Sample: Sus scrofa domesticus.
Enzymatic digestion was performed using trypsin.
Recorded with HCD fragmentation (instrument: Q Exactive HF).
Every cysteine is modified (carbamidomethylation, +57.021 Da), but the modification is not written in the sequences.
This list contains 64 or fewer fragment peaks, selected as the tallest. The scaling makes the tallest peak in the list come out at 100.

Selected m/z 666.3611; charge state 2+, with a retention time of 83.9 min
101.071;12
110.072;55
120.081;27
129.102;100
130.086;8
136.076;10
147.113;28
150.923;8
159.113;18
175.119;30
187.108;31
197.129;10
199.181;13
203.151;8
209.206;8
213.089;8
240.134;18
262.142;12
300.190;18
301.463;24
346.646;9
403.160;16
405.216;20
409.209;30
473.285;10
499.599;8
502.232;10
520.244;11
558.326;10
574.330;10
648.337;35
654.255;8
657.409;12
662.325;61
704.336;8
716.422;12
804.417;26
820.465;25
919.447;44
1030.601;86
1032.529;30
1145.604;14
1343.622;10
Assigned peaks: y8 at 919.447; b2 at 187.108; y9 at 1032.529; y1 at 175.119; y7 at 804.417; a2 at 159.113; b3 at 300.190; y10 at 1145.604; Imm-Q at 101.071; y5 at 574.330; y4 at 473.285
Proposed peptide: SVLLDTETGQLR
Confidence in the match: 0.99
Not ruled out: n/a
Mods: none
Calculated mass: 1330.7092 Da
Mass error: -1.2 ppm
Share of listed intensity explained: 26%
Cleavages seen: 7 of 11
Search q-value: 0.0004
Precursor neutral mass: 1330.708 Da
Order not shown by the fragments: S1-V2, T6-E7, G9-L11